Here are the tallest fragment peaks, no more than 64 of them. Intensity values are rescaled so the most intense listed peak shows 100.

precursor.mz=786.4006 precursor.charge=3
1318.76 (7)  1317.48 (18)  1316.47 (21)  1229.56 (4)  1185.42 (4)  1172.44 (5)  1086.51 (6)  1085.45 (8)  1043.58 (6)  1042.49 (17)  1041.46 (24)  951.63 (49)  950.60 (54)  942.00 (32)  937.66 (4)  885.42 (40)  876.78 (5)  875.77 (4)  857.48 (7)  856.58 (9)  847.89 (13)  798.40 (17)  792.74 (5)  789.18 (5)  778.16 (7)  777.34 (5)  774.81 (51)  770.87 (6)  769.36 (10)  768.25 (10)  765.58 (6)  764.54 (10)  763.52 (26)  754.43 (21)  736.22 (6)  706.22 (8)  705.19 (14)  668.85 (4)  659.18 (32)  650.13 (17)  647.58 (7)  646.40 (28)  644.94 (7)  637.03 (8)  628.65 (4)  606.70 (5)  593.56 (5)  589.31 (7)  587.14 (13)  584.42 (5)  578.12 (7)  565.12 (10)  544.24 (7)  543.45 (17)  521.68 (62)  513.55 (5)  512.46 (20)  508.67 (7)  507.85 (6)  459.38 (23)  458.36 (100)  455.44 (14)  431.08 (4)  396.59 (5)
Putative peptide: [+229.1629]-GPAGPPGPPGASGSPGLQGMPGER
Confidence in the match: 99%
Formula: C98[13C]4H162N29[15N]O32S
Monoisotopic mass: 2356.1797 Da
Explained intensity: 59%
Backbone bonds with an ion: 12 of 23
Source protein: Collagen alpha-1(III) chain (Col3a1, P08121)
Organism: Mus musculus
Precursor neutral mass: 2356.180 Da
Peak assignments:
1318.76 (7)(unknown)  1317.48 (18)(unknown)  1316.47 (21)(unknown)  1229.56 (4)(b13)  1185.42 (4)(unknown)  1172.44 (5)(unknown)  1086.51 (6)(b11 13C)  1085.45 (8)(b11)  1043.58 (6)(unknown)  1042.49 (17)(y10 13C)  1041.46 (24)(y10)  951.63 (49)(unknown)  950.60 (54)(b20^2)  942.00 (32)(unknown)  937.66 (4)(unknown)  885.42 (40)(b19^2)  876.78 (5)(unknown)  875.77 (4)(unknown)  857.48 (7)(unknown)  856.58 (9)(b18^2)  847.89 (13)(unknown)  798.40 (17)(unknown)  792.74 (5)(b17^2)  789.18 (5)(unknown)  778.16 (7)(unknown)  777.34 (5)(unknown)  774.81 (51)(unknown)  770.87 (6)(unknown)  769.36 (10)(unknown)  768.25 (10)(unknown)  765.58 (6)(unknown)  764.54 (10)(b7 13C)  763.52 (26)(b7)  754.43 (21)(unknown)  736.22 (6)(b16^2)  706.22 (8)(unknown)  705.19 (14)(unknown)  668.85 (4)(unknown)  659.18 (32)(b14^2)  650.13 (17)(b14-18^2)  647.58 (7)(y6 13C)  646.40 (28)(y6)  644.94 (7)(unknown)  637.03 (8)(y13^2)  628.65 (4)(unknown)  606.70 (5)(unknown)  593.56 (5)(y12^2)  589.31 (7)(y5)  587.14 (13)(b12^2)  584.42 (5)(unknown)  578.12 (7)(unknown)  565.12 (10)(y11^2)  544.24 (7)(unknown)  543.45 (17)(b11^2)  521.68 (62)(y10^2)  513.55 (5)(b4 13C)  512.46 (20)(b4)  508.67 (7)(unknown)  507.85 (6)(unknown)  459.38 (23)(y4 13C)  458.36 (100)(y4)  455.44 (14)(b3)  431.08 (4)(unknown)  396.59 (5)(unknown)

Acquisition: The biological material was derived from Mus musculus. Sample conditions: strain: C2C12; material: myoblast cells; treatment: APEX-galectin-1 proximity labeling; extract: streptavidin enrichment of biotinylated proteins. Proteolytic enzyme: trypsin. Run on Orbitrap Fusion, fragmented with CID. Fragments were measured at unit resolution, so match them within 0.5 m/z.